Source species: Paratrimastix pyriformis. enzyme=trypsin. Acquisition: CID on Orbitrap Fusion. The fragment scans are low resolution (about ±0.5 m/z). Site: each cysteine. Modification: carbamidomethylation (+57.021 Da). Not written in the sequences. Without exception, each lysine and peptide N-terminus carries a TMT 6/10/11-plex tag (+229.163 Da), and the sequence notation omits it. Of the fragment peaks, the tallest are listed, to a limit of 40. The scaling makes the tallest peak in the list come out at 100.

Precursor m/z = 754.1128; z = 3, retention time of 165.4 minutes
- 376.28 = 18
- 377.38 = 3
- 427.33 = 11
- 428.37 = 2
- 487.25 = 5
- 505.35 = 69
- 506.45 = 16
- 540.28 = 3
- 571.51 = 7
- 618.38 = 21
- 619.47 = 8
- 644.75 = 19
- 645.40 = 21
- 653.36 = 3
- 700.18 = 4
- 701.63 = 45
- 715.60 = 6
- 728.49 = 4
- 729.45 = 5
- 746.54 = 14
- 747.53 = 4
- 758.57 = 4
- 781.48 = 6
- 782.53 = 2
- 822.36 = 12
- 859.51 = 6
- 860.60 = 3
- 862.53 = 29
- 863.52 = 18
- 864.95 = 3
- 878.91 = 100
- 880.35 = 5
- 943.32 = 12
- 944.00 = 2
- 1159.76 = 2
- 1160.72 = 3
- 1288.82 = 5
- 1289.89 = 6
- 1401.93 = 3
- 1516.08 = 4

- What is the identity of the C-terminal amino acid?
  It is lysine (K).

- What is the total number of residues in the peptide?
  Residues: 16.

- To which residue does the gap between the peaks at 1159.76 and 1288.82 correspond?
  Difference 129.06, in line with glutamate (E) (residue mass 129.04).

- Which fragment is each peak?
  y1 = 376.28, y2 = 505.35, y3 = 618.38, y4 = 746.54, y5 = 859.51, y10++ = 700.18, b5 = 715.60, b6 = 862.53, b9 = 1159.76, b10 = 1288.82, b10++ = 644.75, b11 = 1401.93, b11++ = 701.63, b13++ = 822.36, b14++ = 878.91, b15++ = 943.32, y4-H2O = 728.49, y4-NH3 = 729.45, b9-H2O++ = 571.51, y1 isotope = 377.38, y2 isotope = 506.45, y3 isotope = 619.47, y4 isotope = 747.53, y5 isotope = 860.60, b6 isotope = 863.52

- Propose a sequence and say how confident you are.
  VTGDLFPSLEILQIEK (0.99)

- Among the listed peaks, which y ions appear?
  y1, y2, y3, y4, y5 and y10.

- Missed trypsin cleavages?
  The peptide contains none.

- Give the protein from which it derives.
  F-box domain-containing protein (PAPYR_10428, A0ABQ8U5X7), residues 483 to 498.

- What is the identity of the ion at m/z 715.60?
  The identity of the m/z 715.60 peak is b5: the first 5 residues (VTGDL), charge 1+.